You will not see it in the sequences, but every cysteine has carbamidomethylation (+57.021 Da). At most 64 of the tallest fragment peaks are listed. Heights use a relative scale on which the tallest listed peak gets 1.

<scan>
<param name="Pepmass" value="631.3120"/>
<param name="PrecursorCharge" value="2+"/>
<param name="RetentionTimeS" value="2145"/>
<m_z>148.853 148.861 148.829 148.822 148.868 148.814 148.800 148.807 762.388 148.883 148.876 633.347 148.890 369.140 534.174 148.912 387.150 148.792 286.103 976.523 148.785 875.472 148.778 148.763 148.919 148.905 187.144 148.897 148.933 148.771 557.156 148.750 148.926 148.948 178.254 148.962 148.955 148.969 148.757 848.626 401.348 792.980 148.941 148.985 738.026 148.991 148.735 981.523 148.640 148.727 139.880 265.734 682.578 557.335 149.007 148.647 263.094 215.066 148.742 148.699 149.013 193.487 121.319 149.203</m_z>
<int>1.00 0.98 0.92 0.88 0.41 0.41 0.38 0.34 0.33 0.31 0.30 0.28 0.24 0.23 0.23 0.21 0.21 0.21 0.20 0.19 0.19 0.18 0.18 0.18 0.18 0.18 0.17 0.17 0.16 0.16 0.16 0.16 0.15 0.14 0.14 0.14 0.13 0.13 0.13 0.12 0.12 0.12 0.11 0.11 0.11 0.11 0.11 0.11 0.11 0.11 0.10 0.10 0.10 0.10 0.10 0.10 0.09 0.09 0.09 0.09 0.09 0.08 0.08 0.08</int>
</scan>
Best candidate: (ac)-GDATIEGSKWR
Reliability: 0.90
Modified residues: acetylation on the N-terminus | Elemental formula: C54H84N16O19 | Error: -0.3 ppm | Intensity explained: 12% | Bond coverage: 5 of 10 | Protein: Large ribosomal subunit protein eL14 domain-containing protein (BJF96_g8771, A0A2J8E1S0) | Protein positions: 2-12 | Taxon: Verticillium dahliae
Assigned peaks: 215.066 is b2; 286.103 is b3; 369.140 is b4-H2O; 387.150 is b4; 633.347 is y5; 762.388 is y6; 875.472 is y7; 976.523 is y8

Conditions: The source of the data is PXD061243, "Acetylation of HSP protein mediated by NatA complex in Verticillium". The origin of the sample is Verticillium dahliae. Mycelia ground in liquid nitrogen, lysed, GFP- or Flag-bead immunoprecipitation, glycine pH 2.8 elution, FASP digestion; 75-min DDA LC-MS/MS on an Orbitrap (Q Exactive HF-X). The sample: strain: Vd592; material: mycelium. The protease here was trypsin. Fragmentation: HCD.